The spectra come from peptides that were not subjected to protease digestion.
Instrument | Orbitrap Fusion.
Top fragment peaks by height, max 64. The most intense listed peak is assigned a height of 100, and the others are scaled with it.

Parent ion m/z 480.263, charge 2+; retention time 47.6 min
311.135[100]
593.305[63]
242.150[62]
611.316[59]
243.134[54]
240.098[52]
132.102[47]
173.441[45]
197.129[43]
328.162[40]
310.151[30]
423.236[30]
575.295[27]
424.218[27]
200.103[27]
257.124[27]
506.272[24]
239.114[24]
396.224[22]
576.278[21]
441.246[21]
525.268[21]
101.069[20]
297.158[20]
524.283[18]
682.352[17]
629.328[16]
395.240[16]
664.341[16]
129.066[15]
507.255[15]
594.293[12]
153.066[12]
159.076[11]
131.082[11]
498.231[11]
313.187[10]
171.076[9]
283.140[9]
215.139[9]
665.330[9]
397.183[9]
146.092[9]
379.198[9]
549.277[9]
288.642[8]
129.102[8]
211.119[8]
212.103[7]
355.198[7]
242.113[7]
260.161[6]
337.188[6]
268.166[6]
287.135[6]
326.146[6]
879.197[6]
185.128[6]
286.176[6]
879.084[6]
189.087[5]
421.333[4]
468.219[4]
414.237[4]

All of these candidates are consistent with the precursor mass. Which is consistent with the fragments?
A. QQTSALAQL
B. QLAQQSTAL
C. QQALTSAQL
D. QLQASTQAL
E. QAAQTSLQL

C, i.e. QQALTSAQL.

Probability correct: 99%
Identified fragments: y1 132.10; y2 260.16; b2 257.12; b3 328.16; b4 441.25; b6 629.33; y2-H2O 242.15; y2-NH3 243.13; y3-H2O 313.19; b2-H2O 239.11; b2-NH3 240.10; b3-H2O 310.15; b3-NH3 311.14; b4-H2O 423.24; b4-NH3 424.22; b5-H2O 524.28; b5-NH3 525.27; b6-H2O 611.32; b7-H2O 682.35; internal SA-CO 131.08; internal SA 159.08; internal TS-H2O 171.08; internal AL 185.13; internal TS 189.09; internal LT-H2O 197.13; internal QA 200.10; internal LT 215.14; internal ALT-H2O 268.17; internal ALT 286.18; internal SAQ 287.14; internal QALT 414.24